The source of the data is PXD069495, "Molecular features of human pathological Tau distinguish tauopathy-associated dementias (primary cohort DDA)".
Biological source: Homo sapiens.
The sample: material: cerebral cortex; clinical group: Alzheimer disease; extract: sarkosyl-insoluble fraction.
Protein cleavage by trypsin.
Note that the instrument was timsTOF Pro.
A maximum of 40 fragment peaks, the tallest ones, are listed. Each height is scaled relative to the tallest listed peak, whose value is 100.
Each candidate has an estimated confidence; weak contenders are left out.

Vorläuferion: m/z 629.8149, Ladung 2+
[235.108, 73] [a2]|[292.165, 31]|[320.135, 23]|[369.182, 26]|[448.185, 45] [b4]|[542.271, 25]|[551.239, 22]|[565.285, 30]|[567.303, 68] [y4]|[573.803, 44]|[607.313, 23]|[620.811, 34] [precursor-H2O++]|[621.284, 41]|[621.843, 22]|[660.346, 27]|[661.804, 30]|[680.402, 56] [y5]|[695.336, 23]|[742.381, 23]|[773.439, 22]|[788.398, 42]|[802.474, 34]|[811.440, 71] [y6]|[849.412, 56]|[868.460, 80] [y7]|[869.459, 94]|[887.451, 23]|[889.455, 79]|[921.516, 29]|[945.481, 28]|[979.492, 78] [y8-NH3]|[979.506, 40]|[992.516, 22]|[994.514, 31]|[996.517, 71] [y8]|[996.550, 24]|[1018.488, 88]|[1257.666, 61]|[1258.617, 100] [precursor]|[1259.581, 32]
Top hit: DFQGMLEYKK (confidence 99%)
Intensity explained: 38%
Backbone bonds with an ion: 5 of 9
Species: Homo sapiens
Precursor neutral mass: 1257.615 Da
Residues whose order the peaks leave open: D1-F2, E7-K10